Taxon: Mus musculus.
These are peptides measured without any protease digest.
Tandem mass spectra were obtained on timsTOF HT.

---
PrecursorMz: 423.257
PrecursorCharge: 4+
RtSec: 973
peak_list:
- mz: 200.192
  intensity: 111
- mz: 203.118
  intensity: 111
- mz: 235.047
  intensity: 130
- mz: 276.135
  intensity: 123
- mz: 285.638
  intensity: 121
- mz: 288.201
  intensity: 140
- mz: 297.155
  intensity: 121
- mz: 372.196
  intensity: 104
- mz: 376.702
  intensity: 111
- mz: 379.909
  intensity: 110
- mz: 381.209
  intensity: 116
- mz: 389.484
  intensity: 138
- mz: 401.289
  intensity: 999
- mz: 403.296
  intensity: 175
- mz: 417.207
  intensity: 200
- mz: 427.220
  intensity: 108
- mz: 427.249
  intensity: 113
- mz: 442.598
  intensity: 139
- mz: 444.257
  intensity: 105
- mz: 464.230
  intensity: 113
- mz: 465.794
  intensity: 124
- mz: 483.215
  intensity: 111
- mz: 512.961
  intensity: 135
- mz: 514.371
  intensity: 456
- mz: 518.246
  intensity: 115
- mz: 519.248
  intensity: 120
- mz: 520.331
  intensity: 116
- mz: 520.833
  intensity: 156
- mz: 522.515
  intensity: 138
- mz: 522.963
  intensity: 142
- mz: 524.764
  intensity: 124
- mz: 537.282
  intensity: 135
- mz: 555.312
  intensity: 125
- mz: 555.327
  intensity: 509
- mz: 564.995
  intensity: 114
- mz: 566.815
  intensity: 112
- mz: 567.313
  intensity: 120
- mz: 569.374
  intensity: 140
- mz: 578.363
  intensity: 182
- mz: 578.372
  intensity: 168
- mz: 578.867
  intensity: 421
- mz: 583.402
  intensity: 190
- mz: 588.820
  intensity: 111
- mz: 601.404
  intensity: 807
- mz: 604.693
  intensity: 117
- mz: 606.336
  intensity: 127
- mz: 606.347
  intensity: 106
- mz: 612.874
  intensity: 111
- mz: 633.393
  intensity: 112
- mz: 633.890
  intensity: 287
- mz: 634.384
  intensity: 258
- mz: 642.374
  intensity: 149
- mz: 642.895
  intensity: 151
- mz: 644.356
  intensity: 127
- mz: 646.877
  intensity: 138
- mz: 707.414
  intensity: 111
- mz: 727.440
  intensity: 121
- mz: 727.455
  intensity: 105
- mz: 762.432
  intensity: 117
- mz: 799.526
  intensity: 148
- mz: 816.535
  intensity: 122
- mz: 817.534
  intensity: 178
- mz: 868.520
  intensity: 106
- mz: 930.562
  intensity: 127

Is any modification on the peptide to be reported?
Nope.

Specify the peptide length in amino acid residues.
Residue count: 14.

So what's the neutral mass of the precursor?
Neutral mass = 4 × (m/z − 1.00728) = 1688.999 Da.

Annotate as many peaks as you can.
288.20  y2 +LR
401.29  y3 +L
514.37  y4 +L
601.40  y5 +S
816.54  y7 +SK
930.56  y8 +N
465.79  y8(2+)
578.36  y10(2+) +PK
588.82  b10(2+)
583.40  y5-18
520.83  y9-18(2+)
633.39  y11-18(2+)
633.89  y11-17(2+)
707.41  y12-17(2+)
518.25  b4-17
372.20  b6-17(2+)
417.21  internal-NSKS
555.33  internal-PKNSK

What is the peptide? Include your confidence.
KMFQPKNSKSLLLR, probability 90%